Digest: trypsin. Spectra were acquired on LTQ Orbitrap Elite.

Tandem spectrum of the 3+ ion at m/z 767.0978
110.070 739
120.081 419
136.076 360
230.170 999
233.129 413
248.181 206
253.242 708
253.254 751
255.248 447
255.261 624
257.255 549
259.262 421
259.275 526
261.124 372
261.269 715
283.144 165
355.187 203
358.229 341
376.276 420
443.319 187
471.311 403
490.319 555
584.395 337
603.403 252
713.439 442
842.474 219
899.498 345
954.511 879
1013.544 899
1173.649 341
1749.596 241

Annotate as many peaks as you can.
376.276 (y1) | 490.319 (y2) | 603.403 (y3) | 1173.649 (y7) | 358.229 (b1) | 471.311 (b2) | 584.395 (b3) | 713.439 (b4) | 842.474 (b5) | 899.498 (b6) | 1013.544 (b7) | 443.319 (a2) | 120.081 (immonium F) | 136.076 (immonium Y) | 230.170 (whole tag)

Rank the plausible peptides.
1. [+229.1629]-QIIEEGNIPYFYINK[+229.1629] (secure, 99%)

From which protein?
Sphingomyelin phosphodiesterase 4 (MGAL_10B080165, A0A8B6CM51), residues 114 to 128 (shared; other genes: 1).